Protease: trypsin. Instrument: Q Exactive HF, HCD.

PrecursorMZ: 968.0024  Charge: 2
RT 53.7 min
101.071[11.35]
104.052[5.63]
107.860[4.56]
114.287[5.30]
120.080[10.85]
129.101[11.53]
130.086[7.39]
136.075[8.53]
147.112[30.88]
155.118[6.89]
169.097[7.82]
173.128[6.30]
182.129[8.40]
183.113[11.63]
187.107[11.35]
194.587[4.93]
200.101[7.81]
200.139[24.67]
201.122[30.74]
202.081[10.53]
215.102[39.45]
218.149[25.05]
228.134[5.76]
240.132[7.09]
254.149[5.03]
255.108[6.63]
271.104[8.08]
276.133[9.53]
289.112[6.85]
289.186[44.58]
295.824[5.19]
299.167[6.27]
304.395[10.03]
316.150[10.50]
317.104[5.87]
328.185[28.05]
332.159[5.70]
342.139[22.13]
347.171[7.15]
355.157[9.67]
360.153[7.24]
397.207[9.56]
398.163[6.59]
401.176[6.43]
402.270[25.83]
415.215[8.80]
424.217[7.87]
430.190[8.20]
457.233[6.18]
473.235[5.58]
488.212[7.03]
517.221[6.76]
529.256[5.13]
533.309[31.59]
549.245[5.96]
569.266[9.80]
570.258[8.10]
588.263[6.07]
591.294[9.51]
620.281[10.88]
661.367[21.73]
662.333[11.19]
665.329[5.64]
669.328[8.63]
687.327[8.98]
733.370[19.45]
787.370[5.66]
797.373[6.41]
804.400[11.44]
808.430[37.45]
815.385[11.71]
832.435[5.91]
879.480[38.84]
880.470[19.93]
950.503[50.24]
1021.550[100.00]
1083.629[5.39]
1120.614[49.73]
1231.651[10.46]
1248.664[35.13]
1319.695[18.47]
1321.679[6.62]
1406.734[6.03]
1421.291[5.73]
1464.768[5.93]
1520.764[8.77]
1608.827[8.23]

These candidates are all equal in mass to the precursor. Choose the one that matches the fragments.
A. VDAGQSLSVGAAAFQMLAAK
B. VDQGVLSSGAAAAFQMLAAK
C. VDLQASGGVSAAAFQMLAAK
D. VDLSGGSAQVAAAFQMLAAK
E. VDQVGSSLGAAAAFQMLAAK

D, peptide VDLSGGSAQVAAAFQMLAAK. Per candidate, the matched b and y ions number 12 for A, 12 for B, 14 for C, 22 for D and 11 for E.

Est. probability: 0.99
Annotated peaks:
101.071	imm. Q
104.052	imm. M
120.080	imm. F
129.101	y1-H2O
130.086	y1-NH3
147.112	y1
187.107	a2
200.101	int. AQ
200.139	y2-H2O
201.122	y2-NH3
202.081	int. SGG
215.102	b2
218.149	y2
228.134	int. QV
276.133	int. FQ
289.112	int. SGGS
289.186	y3
299.167	int. AQV
316.150	int. DLS
328.185	b3
347.171	int. AFQ
397.207	b4-H2O
402.270	y4
415.215	b4
529.256	b6
533.309	y5
661.367	y6
669.328	b8-H2O
687.327	b8
797.373	b9-H2O
804.400	y17++
808.430	y7
815.385	b9
879.480	y8
950.503	y9
1021.550	y10
1120.614	y11
1231.651	y12-NH3
1248.664	y12
1319.695	y13
1406.734	y14
1520.764	y16